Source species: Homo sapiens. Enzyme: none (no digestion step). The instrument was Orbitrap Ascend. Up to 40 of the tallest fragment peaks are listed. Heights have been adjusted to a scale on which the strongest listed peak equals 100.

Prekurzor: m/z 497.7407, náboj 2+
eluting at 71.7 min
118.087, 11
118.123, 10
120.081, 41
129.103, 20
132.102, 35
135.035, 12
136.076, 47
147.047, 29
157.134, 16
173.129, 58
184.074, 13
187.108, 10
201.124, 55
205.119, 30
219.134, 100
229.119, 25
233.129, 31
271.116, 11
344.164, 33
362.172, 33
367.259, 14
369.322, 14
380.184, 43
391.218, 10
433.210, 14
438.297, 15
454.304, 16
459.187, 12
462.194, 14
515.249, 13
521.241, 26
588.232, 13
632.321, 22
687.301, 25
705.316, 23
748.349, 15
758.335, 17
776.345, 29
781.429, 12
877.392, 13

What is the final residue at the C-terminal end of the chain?
The residue is leucine or isoleucine (L/I).

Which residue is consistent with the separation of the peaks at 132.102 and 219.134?
With a residue mass of 87.032, serine (S) matches the gap of 87.032.

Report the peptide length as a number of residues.
Residues: 9.

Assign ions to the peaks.
y2 219.13
a2 201.12
Imm-Y 136.08
y1 132.10
int(PYT-H2O) 344.16
int(PYT) 362.17
b7 776.35
b2 229.12
b6-H2O 687.30
b6 705.32
b7-H2O 758.34
y7-H2O 748.35
int(PYTA) 433.21
y8-H2O 877.39
y4 391.22

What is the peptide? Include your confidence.
VEDPYTASL, confident